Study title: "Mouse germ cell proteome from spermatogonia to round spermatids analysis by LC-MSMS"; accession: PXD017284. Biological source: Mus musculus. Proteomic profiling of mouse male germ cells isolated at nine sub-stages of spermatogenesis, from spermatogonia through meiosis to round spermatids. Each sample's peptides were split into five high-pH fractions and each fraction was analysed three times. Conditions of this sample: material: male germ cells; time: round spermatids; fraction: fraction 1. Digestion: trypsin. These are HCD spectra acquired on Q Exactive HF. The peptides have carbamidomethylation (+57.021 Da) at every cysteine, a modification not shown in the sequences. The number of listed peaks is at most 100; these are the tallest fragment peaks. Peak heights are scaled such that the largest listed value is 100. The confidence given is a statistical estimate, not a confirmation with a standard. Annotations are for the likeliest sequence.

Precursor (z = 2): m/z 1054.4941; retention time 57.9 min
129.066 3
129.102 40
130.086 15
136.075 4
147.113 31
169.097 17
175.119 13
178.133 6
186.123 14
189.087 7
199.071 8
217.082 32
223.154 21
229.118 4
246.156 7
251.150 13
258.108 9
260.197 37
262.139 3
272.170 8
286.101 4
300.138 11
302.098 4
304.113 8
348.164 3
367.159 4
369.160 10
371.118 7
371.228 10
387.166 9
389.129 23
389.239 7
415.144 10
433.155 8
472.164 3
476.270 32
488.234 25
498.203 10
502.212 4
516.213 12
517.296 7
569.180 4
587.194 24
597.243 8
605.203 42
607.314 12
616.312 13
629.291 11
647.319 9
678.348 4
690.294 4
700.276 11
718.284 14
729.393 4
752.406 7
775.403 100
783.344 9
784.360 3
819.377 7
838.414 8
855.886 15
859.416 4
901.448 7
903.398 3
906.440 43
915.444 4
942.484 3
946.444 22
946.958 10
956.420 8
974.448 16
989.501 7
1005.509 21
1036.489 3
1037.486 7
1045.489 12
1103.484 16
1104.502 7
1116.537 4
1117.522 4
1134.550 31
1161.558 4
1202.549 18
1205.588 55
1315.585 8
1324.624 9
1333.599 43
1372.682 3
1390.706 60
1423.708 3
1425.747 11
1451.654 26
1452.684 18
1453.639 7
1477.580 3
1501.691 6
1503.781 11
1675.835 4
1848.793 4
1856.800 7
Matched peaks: y1-H2O 129.102, y1-NH3 130.086, y1 147.113, int(PA) 169.097, int(GK) 186.123, a2 189.087, b2-H2O 199.071, b2 217.082, int(DI) 229.118, y2 260.197, b3-H2O 286.101, int(MPA) 300.138, int(EGD) 302.098, b3 304.113, y3-H2O 371.228, int(PAMS) 387.166, int(DSEG) 389.129, y3 389.239, b4-H2O 415.144, b4 433.155, b5-H2O 472.164, y4 476.270, int(PAMSE) 516.213, b6-H2O 587.194, b6 605.203, y5 607.314, int(PAMSEL) 629.291, y6 678.348, a7 690.294, b7-H2O 700.276, b7 718.284, y7 775.403, y16++ 838.414, b9 903.398, y8 906.440, a10 946.444, b10 974.448, y9 1005.509, p-H2O++ 1045.489, b11 1103.484, y10-H2O 1116.537, y10-NH3 1117.522, y10 1134.550, b12 1202.549, y11 1205.588, b13-H2O 1315.585, b13 1333.599, y13-H2O 1372.682, y13 1390.706, b15 1501.691, y14 1503.781, y16 1675.835, b18 1848.793
Interpretation: TDSEGDIGKAEVMPAMSELK
Certainty: 99%
Theoretical neutral mass: 2106.9813 Da
Bonds covered: 16 of 19
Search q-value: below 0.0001
Protein match: Beta-gamma crystallin domain containing 3 (Crybg3, A0A338P6N4)
Order not shown by the fragments: T1-D2, G5-D6, G8-K9